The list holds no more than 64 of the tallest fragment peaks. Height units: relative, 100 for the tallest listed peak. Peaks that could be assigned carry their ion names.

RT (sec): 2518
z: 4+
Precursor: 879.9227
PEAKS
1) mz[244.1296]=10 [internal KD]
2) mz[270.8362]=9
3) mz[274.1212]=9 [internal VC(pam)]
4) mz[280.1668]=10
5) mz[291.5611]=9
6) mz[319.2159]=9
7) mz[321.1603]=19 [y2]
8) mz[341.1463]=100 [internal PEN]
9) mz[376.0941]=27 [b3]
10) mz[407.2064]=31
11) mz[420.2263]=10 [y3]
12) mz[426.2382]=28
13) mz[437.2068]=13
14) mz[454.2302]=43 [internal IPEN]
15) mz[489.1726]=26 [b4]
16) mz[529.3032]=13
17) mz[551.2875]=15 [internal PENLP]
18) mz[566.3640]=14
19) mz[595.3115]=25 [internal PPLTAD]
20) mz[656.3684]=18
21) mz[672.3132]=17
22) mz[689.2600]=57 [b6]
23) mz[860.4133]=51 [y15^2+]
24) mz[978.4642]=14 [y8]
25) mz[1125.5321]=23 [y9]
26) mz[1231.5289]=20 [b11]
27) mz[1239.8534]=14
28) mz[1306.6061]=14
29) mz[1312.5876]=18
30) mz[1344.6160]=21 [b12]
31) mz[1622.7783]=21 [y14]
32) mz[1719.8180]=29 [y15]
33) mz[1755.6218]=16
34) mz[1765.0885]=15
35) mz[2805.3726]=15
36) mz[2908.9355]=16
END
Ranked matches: {"SHC(triox)IAEVEKDAIPENLPPLTADFAEDKDVC(pam)K": "tentative"}

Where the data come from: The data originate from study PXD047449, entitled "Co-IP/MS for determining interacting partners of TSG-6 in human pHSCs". The sample was sourced from Homo sapiens. Experimental condition: material: primary hepatic stellate cells; treatment: vehicle (PBS); time: 1 h; extract: anti-His tag co-immunoprecipitation. Protease for the digest: trypsin. Instrument: Orbitrap Fusion (fragmentation by HCD).